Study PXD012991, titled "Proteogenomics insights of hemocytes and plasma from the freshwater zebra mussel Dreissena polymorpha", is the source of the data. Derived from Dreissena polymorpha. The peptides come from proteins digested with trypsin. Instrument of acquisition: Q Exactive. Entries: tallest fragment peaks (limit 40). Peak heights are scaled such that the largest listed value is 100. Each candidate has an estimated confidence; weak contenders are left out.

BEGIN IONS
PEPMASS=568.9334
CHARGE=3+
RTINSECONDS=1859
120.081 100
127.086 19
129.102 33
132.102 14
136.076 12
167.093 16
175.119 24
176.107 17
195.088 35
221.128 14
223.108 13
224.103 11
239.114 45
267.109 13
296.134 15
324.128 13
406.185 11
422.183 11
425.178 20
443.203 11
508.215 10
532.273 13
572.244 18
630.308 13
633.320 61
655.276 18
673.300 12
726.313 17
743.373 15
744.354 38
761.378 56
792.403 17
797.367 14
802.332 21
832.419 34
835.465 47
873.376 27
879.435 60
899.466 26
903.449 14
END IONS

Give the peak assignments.
120.08: F immonium
633.32: y5
761.38: y6
239.11: internal HE-CO
744.35: y6-NH3
195.09: internal GH
832.42: y7
873.38: b8
802.33: b7
425.18: internal TGHE
655.28: b6-H2O
572.24: b5
167.09: internal GH-CO
296.13: internal TGH
743.37: y6-H2O
132.10: y1
903.45: y8
221.13: a2
267.11: internal HE
532.27: y4
324.13: internal GHE
673.30: b6
443.20: b4

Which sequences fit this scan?
FTGHETEAAQTRDEL, probability 0.99

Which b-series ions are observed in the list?
b4, b5, b6, b7 and b8.